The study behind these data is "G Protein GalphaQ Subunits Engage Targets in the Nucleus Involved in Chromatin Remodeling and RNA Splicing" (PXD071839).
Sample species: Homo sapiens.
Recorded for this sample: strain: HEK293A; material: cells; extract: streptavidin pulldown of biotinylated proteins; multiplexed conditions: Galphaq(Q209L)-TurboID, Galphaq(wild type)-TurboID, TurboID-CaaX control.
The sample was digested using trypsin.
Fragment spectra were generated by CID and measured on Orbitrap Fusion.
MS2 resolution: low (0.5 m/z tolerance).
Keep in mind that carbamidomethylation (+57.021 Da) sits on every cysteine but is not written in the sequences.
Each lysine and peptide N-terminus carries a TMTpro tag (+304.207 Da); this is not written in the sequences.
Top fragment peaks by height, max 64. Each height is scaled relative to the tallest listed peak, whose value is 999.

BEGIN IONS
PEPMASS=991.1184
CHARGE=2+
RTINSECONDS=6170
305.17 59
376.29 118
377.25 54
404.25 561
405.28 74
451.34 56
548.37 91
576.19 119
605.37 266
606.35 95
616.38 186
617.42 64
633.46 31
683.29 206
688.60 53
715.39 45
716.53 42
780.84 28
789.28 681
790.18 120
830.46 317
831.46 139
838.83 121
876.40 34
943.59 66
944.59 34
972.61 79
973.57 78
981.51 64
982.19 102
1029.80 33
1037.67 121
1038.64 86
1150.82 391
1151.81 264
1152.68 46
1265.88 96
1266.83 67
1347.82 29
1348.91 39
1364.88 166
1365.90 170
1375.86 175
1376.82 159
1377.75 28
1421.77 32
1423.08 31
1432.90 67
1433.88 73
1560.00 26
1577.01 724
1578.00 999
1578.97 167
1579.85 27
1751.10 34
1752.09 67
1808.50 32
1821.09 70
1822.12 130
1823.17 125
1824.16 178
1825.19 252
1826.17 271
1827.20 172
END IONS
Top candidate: VPDVDIKGPK via the M+1 peak (confidence 90%)
Formula: C72[13C]21H157N15[15N]6O24
Share of listed intensity explained: 63%
Order taken from the database: P2-D3
Annotation:
451.34: y1
548.37: y2
605.37: y3
1037.67: y4
1150.82: y5
576.19: y5++
1265.88: y6
633.46: y6++
1364.88: y7
683.29: y7++
1577.01: y9
789.28: y9++
404.25: b1
616.38: b3
715.39: b4
830.46: b5
943.59: b6
1375.86: b7
688.60: b7++
1432.90: b8
1560.00: y9-NH3
376.29: a1
981.51: precursor-H2O++
405.28: b1 M+1
606.35: y3 M+1
617.42: b3 M+1
831.46: b5 M+1
944.59: b6 M+1
1038.64: y4 M+1
1151.81: y5 M+1
1266.83: y6 M+1
1365.90: y7 M+1
1376.82: b7 M+1
1433.88: b8 M+1